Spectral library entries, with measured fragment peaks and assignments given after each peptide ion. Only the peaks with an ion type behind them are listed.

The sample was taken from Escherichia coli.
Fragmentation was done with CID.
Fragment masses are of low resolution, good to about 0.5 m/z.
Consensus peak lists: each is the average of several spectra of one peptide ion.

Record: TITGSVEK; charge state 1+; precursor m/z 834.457
375.3 → 13.6 (y3)
462.3 → 10.4 (y4)
519.4 → 27.1 (y5)
541.4 → 23.6 (b6-H2O)
602.3 → 12.7 (y6-H2O)
620.4 → 100.0 (y6)
621.3 → 18.0 (y6 iso1)
688.3 → 12.0 (b7)
Estimated confidence: 0.99

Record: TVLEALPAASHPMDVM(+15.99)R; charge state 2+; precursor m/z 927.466
496.3 → 10.2 (b5-H2O)
514.1 → 4.3 (b5)
609.1 → 12.4 (b6-H2O)
614.5 → 8.4 (y11^2+)
627.3 → 6.8 (b6)
764.2 → 27.2 (y6)
765.2 → 7.9 (y6 iso1)
901.3 → 11.9 (y7)
988.3 → 12.7 (y8)
1059.5 → 5.8 (y9)
1072.6 → 5.5 (b11-H2O)
1073.4 → 3.6 (b11-H2O iso1)
1090.4 → 8.9 (b11)
1091.6 → 4.6 (b11 iso1)
1209.6 → 4.1 (y11-H2O)
1227.6 → 100.0 (y11)
1228.6 → 56.6 (y11 iso1)
1340.6 → 5.8 (y12)
1433.5 → 3.9 (b14)
Estimated confidence: 0.90
Runners-up: TVLEALPAASHPM(+15.99)DVMR (0.10)

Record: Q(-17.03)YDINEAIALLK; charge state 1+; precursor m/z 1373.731
503.0 → 9.9 (b4)
746.2 → 100.0 (b6)
747.2 → 16.7 (b6 iso1)
799.2 → 13.8 (b7-H2O)
817.1 → 83.1 (b7)
818.2 → 15.0 (b7 iso1)
871.4 → 3.4 (y8)
912.2 → 13.9 (b8-H2O)
913.2 → 9.9 (b8-H2O iso1)
930.1 → 93.3 (b8)
931.2 → 19.8 (b8 iso1)
983.2 → 4.9 (b9-H2O)
984.3 → 22.5 (y9)
985.4 → 6.3 (y9 iso1)
1001.1 → 73.2 (b9)
1002.1 → 16.5 (b9 iso1)
1114.1 → 11.1 (b10)
1115.1 → 4.0 (b10 iso1)
1356.4 → 9.6 (precursor-NH3)
Estimated confidence: 0.99

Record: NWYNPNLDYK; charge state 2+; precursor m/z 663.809
273.2 → 12.6 (a2)
283.3 → 4.7 (b2-H2O)
284.2 → 6.6 (b2-NH3)
301.2 → 19.8 (b2)
310.3 → 6.8 (y2)
425.4 → 4.9 (y3)
447.3 → 6.4 (b3-NH3)
464.2 → 31.0 (b3)
465.2 → 9.3 (b3 iso1)
550.2 → 4.7 (a4)
561.3 → 6.7 (b4-NH3)
578.2 → 15.5 (b4)
607.0 → 7.0 (y9^2+)
749.5 → 63.6 (y6)
750.4 → 22.4 (y6 iso1)
863.5 → 73.8 (y7)
864.5 → 23.9 (y7 iso1)
885.5 → 4.9 (b7-NH3)
1017.5 → 6.4 (b8)
1026.5 → 100.0 (y8)
1027.5 → 42.5 (y8 iso1)
Estimated confidence: 0.99